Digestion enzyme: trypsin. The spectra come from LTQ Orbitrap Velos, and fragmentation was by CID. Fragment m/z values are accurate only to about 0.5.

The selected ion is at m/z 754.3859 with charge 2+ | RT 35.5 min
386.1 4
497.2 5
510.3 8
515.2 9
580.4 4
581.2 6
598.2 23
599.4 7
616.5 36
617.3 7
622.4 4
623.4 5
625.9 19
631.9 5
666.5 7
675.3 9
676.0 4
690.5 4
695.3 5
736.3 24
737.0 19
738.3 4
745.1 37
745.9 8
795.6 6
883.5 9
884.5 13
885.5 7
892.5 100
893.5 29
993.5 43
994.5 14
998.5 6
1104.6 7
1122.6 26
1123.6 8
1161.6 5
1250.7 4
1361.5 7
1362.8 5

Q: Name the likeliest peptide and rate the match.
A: GTVQETPGDIYTVK - 0.99

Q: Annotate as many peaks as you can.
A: 892.5 y8+ | 993.5 y9+ | 745.1 p-H2O++ | 616.5 b6+ | 893.5 y8+ M+1 | 1122.6 y10+ | 598.2 b6-H2O+ | 625.9 y11++ | 994.5 y9+ M+1 | 675.3 y12++ | 515.2 b5+ | 1123.6 y10+ M+1 | 510.3 y4+ | 1361.5 b13+ | 1104.6 y10-H2O+ | 666.5 y12-H2O++ | 617.3 b6+ M+1 | 795.6 y7+ | 998.5 b10+ | 623.4 y5+ | 1161.6 b11+ | 695.3 b7-H2O+ | 1250.7 y11+ | 738.3 y6+ | 386.1 b4+

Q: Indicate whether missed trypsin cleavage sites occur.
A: None present.

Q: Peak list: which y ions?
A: y4, y5, y6, y7, y8, y9, y10, y11 and y12.

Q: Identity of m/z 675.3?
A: You are looking at y12++ at m/z 675.3, which corresponds to the last 12 residues (VQETPGDIYTVK), charge 2+.